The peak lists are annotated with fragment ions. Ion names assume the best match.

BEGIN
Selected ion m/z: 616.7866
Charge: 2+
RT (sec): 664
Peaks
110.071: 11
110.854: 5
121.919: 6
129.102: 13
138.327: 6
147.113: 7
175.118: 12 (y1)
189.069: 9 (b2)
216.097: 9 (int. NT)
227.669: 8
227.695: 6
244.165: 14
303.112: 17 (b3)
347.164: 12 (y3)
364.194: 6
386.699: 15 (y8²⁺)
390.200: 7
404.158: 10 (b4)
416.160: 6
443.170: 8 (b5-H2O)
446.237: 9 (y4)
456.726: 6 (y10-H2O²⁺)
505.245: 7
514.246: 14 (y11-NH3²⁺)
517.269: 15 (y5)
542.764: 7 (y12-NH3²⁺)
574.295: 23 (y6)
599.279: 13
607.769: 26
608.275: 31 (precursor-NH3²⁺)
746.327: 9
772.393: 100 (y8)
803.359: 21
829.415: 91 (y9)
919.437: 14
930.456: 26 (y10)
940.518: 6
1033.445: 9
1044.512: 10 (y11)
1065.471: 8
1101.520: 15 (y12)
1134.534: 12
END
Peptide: MGNTGPTGAVGDR 0.99
PTMs: none | Formula: C48H81N17O19S | Theoretical neutral mass: 1231.5615 Da | Precursor mass error: -2.3 ppm | Backbone bonds with an ion: 10 of 12 | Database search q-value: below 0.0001 | Taxon: Homo sapiens

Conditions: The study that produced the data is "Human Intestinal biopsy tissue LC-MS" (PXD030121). Sample species: Homo sapiens. The sample: material: colon biopsy tissue; clinical group: severe ulcerative colitis; treatment: none (no infliximab history). Enzyme used for proteolysis: trypsin. Instrument used: Orbitrap Exploris 480. Fragmentation used: HCD.